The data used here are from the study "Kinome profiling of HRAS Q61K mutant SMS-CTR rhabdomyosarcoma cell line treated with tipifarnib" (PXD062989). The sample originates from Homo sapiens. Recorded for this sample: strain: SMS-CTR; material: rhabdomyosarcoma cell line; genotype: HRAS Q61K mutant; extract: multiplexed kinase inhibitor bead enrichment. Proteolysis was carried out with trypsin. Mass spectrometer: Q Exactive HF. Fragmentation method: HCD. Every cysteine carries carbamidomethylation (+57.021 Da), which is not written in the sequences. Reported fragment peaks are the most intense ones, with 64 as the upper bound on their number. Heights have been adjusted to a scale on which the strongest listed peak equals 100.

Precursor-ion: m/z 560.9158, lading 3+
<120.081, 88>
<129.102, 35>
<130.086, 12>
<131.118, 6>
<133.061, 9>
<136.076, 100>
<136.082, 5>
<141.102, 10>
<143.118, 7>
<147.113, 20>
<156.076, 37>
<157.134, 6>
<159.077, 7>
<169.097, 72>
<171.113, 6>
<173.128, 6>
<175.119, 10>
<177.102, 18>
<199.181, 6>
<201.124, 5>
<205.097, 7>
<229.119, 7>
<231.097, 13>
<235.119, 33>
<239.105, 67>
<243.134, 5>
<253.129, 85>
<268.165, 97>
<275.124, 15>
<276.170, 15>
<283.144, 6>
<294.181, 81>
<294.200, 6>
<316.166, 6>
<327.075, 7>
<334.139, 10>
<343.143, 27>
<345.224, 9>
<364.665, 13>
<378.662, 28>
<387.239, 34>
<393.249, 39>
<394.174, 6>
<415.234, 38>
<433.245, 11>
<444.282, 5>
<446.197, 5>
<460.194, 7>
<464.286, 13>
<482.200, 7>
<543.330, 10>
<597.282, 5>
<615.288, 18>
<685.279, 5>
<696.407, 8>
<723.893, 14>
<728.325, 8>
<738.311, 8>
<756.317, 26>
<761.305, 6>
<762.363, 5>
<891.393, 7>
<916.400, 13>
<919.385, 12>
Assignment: HHHTDGAYFGTGFPH
Conf.: secure
Lower-ranked matches: none in contention
Modifications: none
Formula: C77H97N23O21
Mass error: +1.6 ppm
Share of listed intensity explained: 40%
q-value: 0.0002
Species: Homo sapiens
Peptide ends: one end was not made by the enzyme
Residues the ladder does not order: H3-G6, G10-F13
Labelled peaks:
<120.081, 88> [imm F]
<129.102, 35> [n/a]
<130.086, 12> [n/a]
<131.118, 6> [n/a]
<133.061, 9> [n/a]
<136.076, 100> [imm Y]
<136.082, 5> [n/a]
<141.102, 10> [n/a]
<143.118, 7> [n/a]
<147.113, 20> [n/a]
<156.076, 37> [y1]
<157.134, 6> [n/a]
<159.077, 7> [n/a]
<169.097, 72> [n/a]
<171.113, 6> [n/a]
<173.128, 6> [n/a]
<175.119, 10> [n/a]
<177.102, 18> [n/a]
<199.181, 6> [n/a]
<201.124, 5> [n/a]
<205.097, 7> [n/a]
<229.119, 7> [n/a]
<231.097, 13> [n/a]
<235.119, 33> [y2-H2O]
<239.105, 67> [n/a]
<243.134, 5> [n/a]
<253.129, 85> [y2]
<268.165, 97> [n/a]
<275.124, 15> [b2]
<276.170, 15> [n/a]
<283.144, 6> [n/a]
<294.181, 81> [n/a]
<294.200, 6> [n/a]
<316.166, 6> [n/a]
<327.075, 7> [n/a]
<334.139, 10> [b6-H2O²⁺]
<343.143, 27> [b6²⁺]
<345.224, 9> [n/a]
<364.665, 13> [n/a]
<378.662, 28> [b7²⁺]
<387.239, 34> [n/a]
<393.249, 39> [n/a]
<394.174, 6> [b3-H2O]
<415.234, 38> [n/a]
<433.245, 11> [n/a]
<444.282, 5> [n/a]
<446.197, 5> [n/a]
<460.194, 7> [b8²⁺]
<464.286, 13> [n/a]
<482.200, 7> [n/a]
<543.330, 10> [n/a]
<597.282, 5> [y6-H2O]
<615.288, 18> [y6]
<685.279, 5> [b6]
<696.407, 8> [n/a]
<723.893, 14> [n/a]
<728.325, 8> [a7]
<738.311, 8> [b7-H2O]
<756.317, 26> [b7]
<761.305, 6> [n/a]
<762.363, 5> [y7]
<891.393, 7> [n/a]
<916.400, 13> [n/a]
<919.385, 12> [b8]